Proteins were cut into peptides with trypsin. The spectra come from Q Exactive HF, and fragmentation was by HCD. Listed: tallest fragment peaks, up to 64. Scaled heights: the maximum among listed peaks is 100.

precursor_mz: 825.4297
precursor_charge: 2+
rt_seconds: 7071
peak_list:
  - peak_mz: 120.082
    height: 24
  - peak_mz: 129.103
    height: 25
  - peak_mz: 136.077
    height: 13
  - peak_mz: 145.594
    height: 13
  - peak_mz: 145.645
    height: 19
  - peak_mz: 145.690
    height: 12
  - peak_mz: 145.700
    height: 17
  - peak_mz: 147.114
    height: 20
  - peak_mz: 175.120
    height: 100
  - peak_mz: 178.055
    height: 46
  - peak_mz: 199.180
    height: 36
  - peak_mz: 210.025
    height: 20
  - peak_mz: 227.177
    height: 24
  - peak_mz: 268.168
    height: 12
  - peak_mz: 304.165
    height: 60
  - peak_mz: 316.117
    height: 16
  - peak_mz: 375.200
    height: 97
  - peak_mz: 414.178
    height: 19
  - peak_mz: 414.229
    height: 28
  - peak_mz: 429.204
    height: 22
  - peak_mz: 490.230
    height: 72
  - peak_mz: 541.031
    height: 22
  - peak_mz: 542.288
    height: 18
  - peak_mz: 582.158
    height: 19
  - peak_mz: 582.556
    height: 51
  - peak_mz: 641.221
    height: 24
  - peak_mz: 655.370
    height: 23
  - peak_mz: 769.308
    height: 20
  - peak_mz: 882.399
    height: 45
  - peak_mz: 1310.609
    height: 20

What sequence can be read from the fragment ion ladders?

Since the precursor at m/z 825.4297 has charge 2+, its neutral mass is 1648.845 Da.

The y ladder begins at 19.018 (water plus a proton) and is read from the C-terminus:
y1 175.120: +156.102 = R
y2 304.165: +129.045 = E
y3 375.200: +71.035 = A
y4 490.230: +115.030 = D
y5 641.221: +150.991 = C(+47.98)
y6 769.308: +128.087 = K
y7 882.399: +113.091 = L/I
y? 1310.609: +428.210 = an unassigned stretch
Step from the last y ion to MH+: 339.24 = an unassigned stretch

For the b series, read from the N-terminus and start from a proton (1.007):
b2 227.177: +226.170 = perhaps L/I + L/I
b? 655.370: +428.193 = an unassigned stretch

Joining the ladders at b 227.177 and y 1310.609: 113.07 = L/I
Joining the ladders at b 655.370 and y 1310.609: 315.12 = a gap that may be E + W (this step gives no order)
Joining the ladders at b 655.370 and y 882.399: 113.09 = L/I

Result: [226.170]L[315.12]LLKC[+47.9847]DAER, incomplete where a mass is shown. Each L may be isoleucine.

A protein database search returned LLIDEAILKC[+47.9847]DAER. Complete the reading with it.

The gap of 226.170 is LL, calculated 226.168.
The gap of 315.12 is DEA, calculated 315.107.
Calculated mass 1648.834 Da; observed 1648.845 Da.

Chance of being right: 90%
Identified fragments:
175.120,y1
199.180,a2
227.177,b2
304.165,y2
316.117,int. DEA
375.200,y3
429.204,int. IDEA
490.230,y4
641.221,y5
655.370,b6
769.308,y6
882.399,y7
1310.609,y11